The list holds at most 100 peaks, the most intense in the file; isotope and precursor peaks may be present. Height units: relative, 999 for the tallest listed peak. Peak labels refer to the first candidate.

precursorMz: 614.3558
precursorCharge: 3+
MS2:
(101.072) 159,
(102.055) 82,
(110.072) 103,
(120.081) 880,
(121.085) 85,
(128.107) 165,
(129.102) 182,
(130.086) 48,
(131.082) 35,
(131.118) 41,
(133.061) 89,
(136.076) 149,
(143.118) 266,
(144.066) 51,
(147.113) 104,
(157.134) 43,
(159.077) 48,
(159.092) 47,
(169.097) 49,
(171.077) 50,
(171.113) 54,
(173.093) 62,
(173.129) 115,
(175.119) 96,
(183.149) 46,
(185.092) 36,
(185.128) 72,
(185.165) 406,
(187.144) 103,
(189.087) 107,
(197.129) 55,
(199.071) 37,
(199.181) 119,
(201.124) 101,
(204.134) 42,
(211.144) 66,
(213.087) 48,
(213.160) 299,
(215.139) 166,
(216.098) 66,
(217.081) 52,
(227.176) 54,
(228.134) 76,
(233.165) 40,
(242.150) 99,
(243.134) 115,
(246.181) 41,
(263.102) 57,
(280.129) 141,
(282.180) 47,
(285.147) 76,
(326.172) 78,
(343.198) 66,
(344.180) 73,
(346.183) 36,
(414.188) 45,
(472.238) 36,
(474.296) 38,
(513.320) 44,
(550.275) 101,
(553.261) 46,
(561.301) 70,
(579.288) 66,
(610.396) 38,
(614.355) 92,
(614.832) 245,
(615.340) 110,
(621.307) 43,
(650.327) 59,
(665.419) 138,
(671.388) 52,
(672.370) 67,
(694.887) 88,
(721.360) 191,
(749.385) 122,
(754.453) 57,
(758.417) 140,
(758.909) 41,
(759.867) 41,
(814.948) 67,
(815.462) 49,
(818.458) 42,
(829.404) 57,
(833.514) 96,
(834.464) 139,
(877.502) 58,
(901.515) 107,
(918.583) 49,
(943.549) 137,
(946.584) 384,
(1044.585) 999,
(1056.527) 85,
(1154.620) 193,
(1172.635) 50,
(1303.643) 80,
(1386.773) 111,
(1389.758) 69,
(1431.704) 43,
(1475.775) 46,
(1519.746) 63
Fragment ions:
185.128 → y1
579.288 → y4
650.327 → y5
721.360 → y6
1044.585 → y9
1172.635 → y10
1386.773 → y12
758.417 → y13++
814.948 → y14++
213.160 → b2
1154.620 → y10-H2O
877.502 → b8-NH3
185.165 → a2
614.355 → precursor+++
326.172 → internal IET-H2O
343.198 → internal TLQ
344.180 → internal IET
472.238 → internal ETLQ
101.072 → imm. Q
102.055 → imm. E
110.072 → imm. H
Shortlist:
1. VLIETLQPLIAAHQER[Label:13C(6)15N(4)] [0.99]
Molecular formula: C76[13C]6H139N19[15N]4O24
Calculated monoisotopic mass: 1840.0446 Da
Mass error: +0.5 ppm
Protein match: Tryptophan--tRNA ligase, cytoplasmic (WARS, E1C2Z5)
Protein positions: 436-451
Species: Gallus gallus
Stretches of unproven order: V1-L2, T5-L6, P8-I10, H13-E15

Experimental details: organism=Gallus gallus. The proteins underwent trypsin digestion. Measurements were performed with LTQ Orbitrap Velos as the instrument.